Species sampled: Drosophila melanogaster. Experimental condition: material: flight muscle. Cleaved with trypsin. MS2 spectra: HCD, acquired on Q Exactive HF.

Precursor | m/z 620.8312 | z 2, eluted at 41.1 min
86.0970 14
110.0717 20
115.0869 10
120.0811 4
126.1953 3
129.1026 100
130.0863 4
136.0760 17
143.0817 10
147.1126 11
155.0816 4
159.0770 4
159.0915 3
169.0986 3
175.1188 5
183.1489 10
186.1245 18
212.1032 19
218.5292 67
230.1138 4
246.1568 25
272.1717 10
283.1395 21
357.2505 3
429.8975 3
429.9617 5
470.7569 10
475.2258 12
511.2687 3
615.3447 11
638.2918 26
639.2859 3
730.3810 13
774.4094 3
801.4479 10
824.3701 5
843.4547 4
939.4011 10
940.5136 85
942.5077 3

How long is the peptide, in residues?
Its length is 11 residues.

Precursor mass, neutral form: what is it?
From (m/z − 1.00728) × 2 we get 1239.648 Da.

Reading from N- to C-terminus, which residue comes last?
R (arginine).

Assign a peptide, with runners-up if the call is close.
DGKPIDETLPR (confidence 99%)

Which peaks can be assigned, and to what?
y1 175.1188, y2 272.1717, y5 615.3447, y6 730.3810, y7 843.4547, y8 940.5136, y8++ 470.7569, b3-H2O 283.1395, imm L/I 86.0970
Probable second peptide in the scan: AASANWYGGDAR [z=2] - b2 143.0817, b3 230.1138, y2 246.1568, y5 475.2258, y6 638.2918, y7 824.3701